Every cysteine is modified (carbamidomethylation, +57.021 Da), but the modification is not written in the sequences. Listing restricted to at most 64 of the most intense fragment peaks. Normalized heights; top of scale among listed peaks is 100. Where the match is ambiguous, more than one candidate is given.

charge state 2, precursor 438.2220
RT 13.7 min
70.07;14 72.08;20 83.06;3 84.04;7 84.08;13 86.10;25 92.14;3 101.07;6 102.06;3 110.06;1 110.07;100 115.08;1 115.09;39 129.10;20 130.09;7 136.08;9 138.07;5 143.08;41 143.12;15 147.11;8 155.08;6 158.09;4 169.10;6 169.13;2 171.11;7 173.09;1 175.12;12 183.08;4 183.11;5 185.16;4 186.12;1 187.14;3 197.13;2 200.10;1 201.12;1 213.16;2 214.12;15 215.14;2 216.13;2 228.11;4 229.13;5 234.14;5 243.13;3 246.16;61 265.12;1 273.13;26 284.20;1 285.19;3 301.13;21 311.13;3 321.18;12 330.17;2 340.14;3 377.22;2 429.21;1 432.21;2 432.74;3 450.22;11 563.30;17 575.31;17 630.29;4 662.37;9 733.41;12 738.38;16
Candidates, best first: unassigned
Neutral mass: 874.429 Da

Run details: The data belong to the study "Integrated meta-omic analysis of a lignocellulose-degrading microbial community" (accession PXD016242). The sample: organism: SEM1b microbial consortium (Ruminiclostridium thermocellum, Coprothermobacter proteolyticus, Methanothermobacter thermautotrophicus and others); material: cells from culture; medium: spruce cellulose medium; time: 23 h. The sample was digested using trypsin. Peptides were fragmented with HCD and the spectra were recorded on Q Exactive.